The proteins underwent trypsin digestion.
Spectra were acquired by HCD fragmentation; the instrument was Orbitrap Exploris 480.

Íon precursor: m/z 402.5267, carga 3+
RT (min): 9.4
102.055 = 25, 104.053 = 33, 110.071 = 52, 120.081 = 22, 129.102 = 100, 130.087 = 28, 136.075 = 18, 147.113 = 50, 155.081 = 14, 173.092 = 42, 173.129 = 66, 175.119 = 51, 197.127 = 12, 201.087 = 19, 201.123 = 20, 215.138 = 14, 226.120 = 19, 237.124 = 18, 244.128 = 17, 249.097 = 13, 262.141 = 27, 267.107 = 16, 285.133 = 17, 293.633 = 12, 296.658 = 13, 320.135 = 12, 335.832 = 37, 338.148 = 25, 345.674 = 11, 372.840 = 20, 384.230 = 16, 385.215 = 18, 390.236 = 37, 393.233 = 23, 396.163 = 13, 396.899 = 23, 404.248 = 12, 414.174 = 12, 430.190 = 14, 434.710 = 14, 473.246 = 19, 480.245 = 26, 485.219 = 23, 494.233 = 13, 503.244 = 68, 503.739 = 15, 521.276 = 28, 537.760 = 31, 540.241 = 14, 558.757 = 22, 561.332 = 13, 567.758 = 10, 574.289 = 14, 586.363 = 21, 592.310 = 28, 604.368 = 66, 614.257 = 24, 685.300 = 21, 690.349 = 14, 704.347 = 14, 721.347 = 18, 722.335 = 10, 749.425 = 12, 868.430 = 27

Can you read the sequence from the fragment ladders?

The precursor at m/z 402.5267 with charge 3+ has a neutral mass of 1204.558 Da.

In the y series, reading runs from the C-terminus and begins at water plus a proton (19.018):
y1 147.113: +128.095 = K
y2 262.141: +115.028 = D
y3 390.236: +128.095 = K
y4 521.276: +131.040 = M
y5 592.310: +71.034 = A
y6 721.347: +129.037 = E
y7 868.430: +147.083 = F
MH+ minus the last y ion: 337.14 = a gap of unknown composition

From the N-terminus, the b series, with one proton (1.007) as its origin:
b2 201.087: +200.080 = possibly A + E, or C + P
b3 338.148: +137.061 = H
b4 485.219: +147.071 = F
b5 614.257: +129.038 = E
b6 685.300: +71.043 = A

Result: <200.080>HFEAMKDK, incomplete where a mass is shown.

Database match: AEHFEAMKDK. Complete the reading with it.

200.080 = AE (calculated 200.080)
Peptide mass: 1204.555 Da (calculated).

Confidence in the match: 0.99
Peaks accounted for:
y1 147.113
y2 262.141
y3 390.236
y4 521.276
y5 592.310
y5(2+) 296.658
y6 721.347
y7 868.430
y7(2+) 434.710
y8(2+) 503.244
y8(3+) 335.832
y9(2+) 567.758
b2 201.087
b3 338.148
b4 485.219
b5 614.257
b6 685.300
y1-H2O 129.102
y1-NH3 130.087
y2-H2O 244.128
y8-H2O(2+) 494.233
y9-H2O(2+) 558.757
b3-H2O 320.135
a2 173.092
int(EH-H2O) 249.097
int(EH) 267.107
int(HF) 285.133
imm. E 102.055
imm. M 104.053
imm. H 110.071
imm. F 120.081